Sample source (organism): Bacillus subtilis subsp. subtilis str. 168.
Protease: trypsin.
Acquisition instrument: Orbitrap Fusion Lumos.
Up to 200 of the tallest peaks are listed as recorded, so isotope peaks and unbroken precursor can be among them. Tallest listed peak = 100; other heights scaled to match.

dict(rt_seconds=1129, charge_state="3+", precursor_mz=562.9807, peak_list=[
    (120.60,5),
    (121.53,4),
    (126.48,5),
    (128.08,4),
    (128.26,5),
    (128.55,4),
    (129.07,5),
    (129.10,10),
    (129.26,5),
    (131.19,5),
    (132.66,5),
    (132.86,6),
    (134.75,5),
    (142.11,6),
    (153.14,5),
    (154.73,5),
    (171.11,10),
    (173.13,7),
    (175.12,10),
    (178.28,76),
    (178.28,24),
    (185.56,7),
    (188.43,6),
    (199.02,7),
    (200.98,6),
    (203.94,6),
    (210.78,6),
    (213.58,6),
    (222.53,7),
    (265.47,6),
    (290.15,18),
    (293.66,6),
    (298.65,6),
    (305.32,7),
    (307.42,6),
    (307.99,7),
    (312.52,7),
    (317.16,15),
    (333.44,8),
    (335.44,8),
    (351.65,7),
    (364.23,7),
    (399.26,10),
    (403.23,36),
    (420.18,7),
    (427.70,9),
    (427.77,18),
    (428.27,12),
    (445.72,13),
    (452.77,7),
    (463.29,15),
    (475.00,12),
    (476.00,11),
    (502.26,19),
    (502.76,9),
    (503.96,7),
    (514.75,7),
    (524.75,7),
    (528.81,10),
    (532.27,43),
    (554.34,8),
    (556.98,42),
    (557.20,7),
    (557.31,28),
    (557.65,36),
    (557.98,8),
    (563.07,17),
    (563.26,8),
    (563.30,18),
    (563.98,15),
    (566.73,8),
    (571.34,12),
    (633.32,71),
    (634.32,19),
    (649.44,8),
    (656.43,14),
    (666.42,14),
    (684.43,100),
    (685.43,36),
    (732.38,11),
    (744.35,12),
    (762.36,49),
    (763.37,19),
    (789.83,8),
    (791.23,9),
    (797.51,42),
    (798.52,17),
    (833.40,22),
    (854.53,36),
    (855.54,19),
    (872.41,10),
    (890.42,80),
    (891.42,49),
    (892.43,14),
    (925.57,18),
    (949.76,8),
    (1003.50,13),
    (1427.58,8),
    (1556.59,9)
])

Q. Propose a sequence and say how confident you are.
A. KIELSIIGAETELDR
Certainty: 99%
Alternatives: none

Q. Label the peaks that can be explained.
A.
m/z 129.07: internal-GA
m/z 171.11: internal-IG
m/z 175.12: y1
m/z 290.15: y2
m/z 317.16: y5++
m/z 399.26: b7++
m/z 403.23: y3
m/z 427.77: b8++
m/z 428.27: b8++ isotope
m/z 445.72: y8++
m/z 463.29: b9++
m/z 502.26: y9++
m/z 502.76: y9++ isotope
m/z 532.27: y4
m/z 556.98: precursor-H2O+++
m/z 557.31: precursor-H2O+++ isotope
m/z 557.65: precursor-H2O+++ 2nd isotope
m/z 557.98: precursor-H2O+++ 3rd isotope
m/z 571.34: b5
m/z 633.32: y5
m/z 634.32: y5 isotope
m/z 656.43: a6
m/z 666.42: b6-H2O
m/z 684.43: b6
m/z 685.43: b6 isotope
m/z 744.35: y6-H2O
m/z 762.36: y6
m/z 763.37: y6 isotope
m/z 797.51: b7
m/z 798.52: b7 isotope
m/z 833.40: y7
m/z 854.53: b8
m/z 855.54: b8 isotope
m/z 872.41: y8-H2O
m/z 890.42: y8
m/z 891.42: y8 isotope
m/z 892.43: y8 2nd isotope
m/z 925.57: b9
m/z 1003.50: y9

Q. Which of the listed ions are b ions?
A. b5, b6, b7, b8 and b9.

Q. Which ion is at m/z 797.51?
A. The peak at m/z 797.51 belongs to b7, i.e. the first 7 residues (KIELSII), charge 1+.